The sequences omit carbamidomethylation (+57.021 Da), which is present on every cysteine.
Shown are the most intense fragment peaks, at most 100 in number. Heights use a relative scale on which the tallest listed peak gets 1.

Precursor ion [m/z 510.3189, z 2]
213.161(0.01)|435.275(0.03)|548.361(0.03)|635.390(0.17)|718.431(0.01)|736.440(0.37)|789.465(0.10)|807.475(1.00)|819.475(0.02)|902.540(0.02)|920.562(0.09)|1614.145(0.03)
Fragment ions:
y7	807.475
y6	736.440
y5	635.390
y7-18	789.465
y8	920.562
y3	435.275
y4	548.361
y8-18	902.540
b2	213.161
y6-18	718.431
Hits:
* VLATSILFR 99%
Mods: none; Elemental formula: C48H82N12O12; Precursor error: +5.6 ppm; Intensity explained: 97%; Cleavages seen: 6 of 8; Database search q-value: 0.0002; Observed mass: 1018.623 Da; Stretches of unproven order: L7-R9

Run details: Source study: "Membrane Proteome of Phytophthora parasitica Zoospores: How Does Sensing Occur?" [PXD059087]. Sample species: Phytophthora nicotianae. The sample: material: zoospore flagella membrane fraction; time: zoospore stage; medium: V8 liquid medium, then 2% water agar for 7 days, zoospores released in water; extract: membrane-enriched (Mem-PER), SDS-PAGE gel band in-gel tryptic digest. Proteins were proteolysed with trypsin. Instrument for these spectra: timsTOF Pro.